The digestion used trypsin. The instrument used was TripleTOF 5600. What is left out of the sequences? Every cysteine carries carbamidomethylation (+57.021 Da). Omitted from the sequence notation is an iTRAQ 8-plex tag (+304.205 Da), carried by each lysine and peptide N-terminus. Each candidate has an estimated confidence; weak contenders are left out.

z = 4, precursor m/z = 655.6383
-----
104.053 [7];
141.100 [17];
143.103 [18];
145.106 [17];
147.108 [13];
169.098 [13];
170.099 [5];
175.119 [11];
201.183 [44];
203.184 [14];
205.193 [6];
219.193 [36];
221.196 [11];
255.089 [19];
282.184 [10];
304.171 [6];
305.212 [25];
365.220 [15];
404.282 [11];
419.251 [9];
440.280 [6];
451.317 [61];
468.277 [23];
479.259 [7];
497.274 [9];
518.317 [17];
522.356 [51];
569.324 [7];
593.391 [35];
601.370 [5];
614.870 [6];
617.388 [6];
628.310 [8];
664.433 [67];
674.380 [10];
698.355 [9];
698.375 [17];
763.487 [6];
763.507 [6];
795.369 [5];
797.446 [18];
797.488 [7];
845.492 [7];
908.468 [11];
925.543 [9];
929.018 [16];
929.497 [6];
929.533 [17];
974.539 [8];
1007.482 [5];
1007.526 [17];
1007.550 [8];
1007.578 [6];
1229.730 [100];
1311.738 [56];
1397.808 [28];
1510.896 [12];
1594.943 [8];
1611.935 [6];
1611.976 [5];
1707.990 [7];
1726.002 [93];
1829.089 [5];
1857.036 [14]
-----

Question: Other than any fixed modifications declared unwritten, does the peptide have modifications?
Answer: None.

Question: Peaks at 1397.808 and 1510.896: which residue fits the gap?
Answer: A difference of 113.088 is observed; it matches leucine or isoleucine (L/I), residue mass 113.084.

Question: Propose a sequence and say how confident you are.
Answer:
  YTEVKPALTNMVAAAK - almost certain

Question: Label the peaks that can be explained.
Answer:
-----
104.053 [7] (immonium M);
141.100 [17] (n/a);
143.103 [18] (n/a);
145.106 [17] (n/a);
147.108 [13] (n/a);
169.098 [13] (internal PA);
170.099 [5] (n/a);
175.119 [11] (n/a);
201.183 [44] (n/a);
203.184 [14] (n/a);
205.193 [6] (n/a);
219.193 [36] (n/a);
221.196 [11] (n/a);
255.089 [19] (n/a);
282.184 [10] (internal PAL);
304.171 [6] (n/a);
305.212 [25] (intact tag);
365.220 [15] (n/a);
404.282 [11] (n/a);
419.251 [9] (n/a);
440.280 [6] (a1);
451.317 [61] (y1);
468.277 [23] (b1);
479.259 [7] (n/a);
497.274 [9] (internal PALTN);
518.317 [17] (n/a);
522.356 [51] (y2);
569.324 [7] (b2);
593.391 [35] (y3);
601.370 [5] (n/a);
614.870 [6] (n/a);
617.388 [6] (n/a);
628.310 [8] (internal PALTNM);
664.433 [67] (y4);
674.380 [10] (n/a);
698.355 [9] (n/a);
698.375 [17] (b3);
763.487 [6] (n/a);
763.507 [6] (y5);
795.369 [5] (n/a);
797.446 [18] (b4);
797.488 [7] (b9-H2O²⁺);
845.492 [7] (n/a);
908.468 [11] (n/a);
925.543 [9] (n/a);
929.018 [16] (b11²⁺);
929.497 [6] (n/a);
929.533 [17] (n/a);
974.539 [8] (n/a);
1007.482 [5] (n/a);
1007.526 [17] (n/a);
1007.550 [8] (n/a);
1007.578 [6] (n/a);
1229.730 [100] (b5);
1311.738 [56] (n/a);
1397.808 [28] (b7);
1510.896 [12] (b8);
1594.943 [8] (b9-NH3);
1611.935 [6] (n/a);
1611.976 [5] (b9);
1707.990 [7] (b10-H2O);
1726.002 [93] (b10);
1829.089 [5] (n/a);
1857.036 [14] (b11)
-----

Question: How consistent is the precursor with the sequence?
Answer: Expected m/z 655.6381; deviation +0.3 ppm.

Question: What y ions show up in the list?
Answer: y1, y2, y3, y4 and y5.

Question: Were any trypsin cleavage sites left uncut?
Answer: None were missed.

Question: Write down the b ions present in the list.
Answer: b1, b2, b3, b4, b5, b7, b8, b9, b10 and b11.